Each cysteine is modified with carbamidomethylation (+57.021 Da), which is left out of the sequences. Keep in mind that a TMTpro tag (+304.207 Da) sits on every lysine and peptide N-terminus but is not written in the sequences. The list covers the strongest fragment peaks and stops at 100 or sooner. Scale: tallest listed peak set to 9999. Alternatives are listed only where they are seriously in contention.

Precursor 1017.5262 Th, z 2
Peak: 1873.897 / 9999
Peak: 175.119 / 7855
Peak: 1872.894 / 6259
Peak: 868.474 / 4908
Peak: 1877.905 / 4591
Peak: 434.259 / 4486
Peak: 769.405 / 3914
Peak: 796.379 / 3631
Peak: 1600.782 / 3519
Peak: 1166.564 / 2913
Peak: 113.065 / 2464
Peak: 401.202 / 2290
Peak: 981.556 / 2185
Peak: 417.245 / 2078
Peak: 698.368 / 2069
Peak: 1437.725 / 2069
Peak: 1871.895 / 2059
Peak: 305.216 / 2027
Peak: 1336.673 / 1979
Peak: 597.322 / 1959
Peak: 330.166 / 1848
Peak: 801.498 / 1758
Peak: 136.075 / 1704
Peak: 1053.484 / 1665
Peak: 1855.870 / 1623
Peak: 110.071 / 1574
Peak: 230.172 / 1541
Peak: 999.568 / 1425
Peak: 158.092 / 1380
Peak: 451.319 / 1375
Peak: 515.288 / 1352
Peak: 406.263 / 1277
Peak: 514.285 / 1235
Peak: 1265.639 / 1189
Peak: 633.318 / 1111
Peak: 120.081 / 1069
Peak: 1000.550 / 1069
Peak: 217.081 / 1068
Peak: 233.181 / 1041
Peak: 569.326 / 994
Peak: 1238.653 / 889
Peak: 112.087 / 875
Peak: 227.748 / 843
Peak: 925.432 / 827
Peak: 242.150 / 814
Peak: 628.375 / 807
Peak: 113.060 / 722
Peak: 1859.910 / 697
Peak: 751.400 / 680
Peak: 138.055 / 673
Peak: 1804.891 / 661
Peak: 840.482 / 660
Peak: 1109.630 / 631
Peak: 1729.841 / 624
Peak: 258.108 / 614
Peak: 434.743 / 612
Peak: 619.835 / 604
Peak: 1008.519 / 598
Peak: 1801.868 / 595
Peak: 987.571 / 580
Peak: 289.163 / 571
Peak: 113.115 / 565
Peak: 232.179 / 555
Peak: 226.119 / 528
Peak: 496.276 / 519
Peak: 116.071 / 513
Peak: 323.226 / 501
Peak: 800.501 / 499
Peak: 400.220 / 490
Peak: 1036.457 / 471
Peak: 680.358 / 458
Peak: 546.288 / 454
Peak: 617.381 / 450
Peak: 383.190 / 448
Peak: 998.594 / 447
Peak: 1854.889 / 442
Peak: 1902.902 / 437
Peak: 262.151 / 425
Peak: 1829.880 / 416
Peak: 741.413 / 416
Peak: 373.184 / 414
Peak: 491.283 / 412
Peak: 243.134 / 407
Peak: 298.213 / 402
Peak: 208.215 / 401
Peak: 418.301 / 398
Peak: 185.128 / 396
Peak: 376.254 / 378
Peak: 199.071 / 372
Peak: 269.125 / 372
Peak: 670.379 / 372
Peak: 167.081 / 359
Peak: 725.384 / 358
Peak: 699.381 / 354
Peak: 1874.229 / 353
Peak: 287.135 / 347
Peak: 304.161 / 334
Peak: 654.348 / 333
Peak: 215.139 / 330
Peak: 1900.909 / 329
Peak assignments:
y1 +R: 175.119
y2 +E: 304.161
y3 +L: 417.245
y4 +E: 546.288
y5 +S: 633.318
y6 +Y: 796.379
y7 +E: 925.432
y8 +Q: 1053.484
y9 +L: 1166.564
y10 +V: 1265.639
y11 +A: 1336.673
y12 +T: 1437.725
y13 +Y: 1600.782
b1 +E: 434.259
b2 +Y: 597.322
b3 +T: 698.368
b4 +A: 769.405
b5 +V: 868.474
b6 +L: 981.556
b8 +QE: 1238.653
b13: 1859.910
y1-NH3: 158.092
y2-NH3: 287.135
y3-NH3: 400.220
y8-NH3: 1036.457
b3-H2O: 680.358
b4-H2O: 751.400
a1: 406.263
a2: 569.326
a3: 670.379
a4: 741.413
a5: 840.482
p-H2O²⁺: 1008.519
int SE-H2O: 199.071
int EL-CO: 215.139
int SE: 217.081
int LQ: 242.150
int EL: 243.134
int QE: 258.108
int SEL: 330.166
immonium R-NH3: 112.087
immonium Y: 136.075
cleaved tag: 305.216
Peptide candidates: {"EYTAVLQEYSELER": "high, 99%"}
Matched intensity: 52%
Backbone bonds with an ion: 13 of 13
Protein: Cerebellar degeneration-related protein 2-like (CDR2L, Q86X02)
Protein's organism: Homo sapiens
Neutral mass: 2033.038 Da

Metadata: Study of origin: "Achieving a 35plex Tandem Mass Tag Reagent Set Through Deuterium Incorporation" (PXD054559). The origin of the sample is Homo sapiens. Proteins were cut into peptides with trypsin. Fragmentation mode: HCD.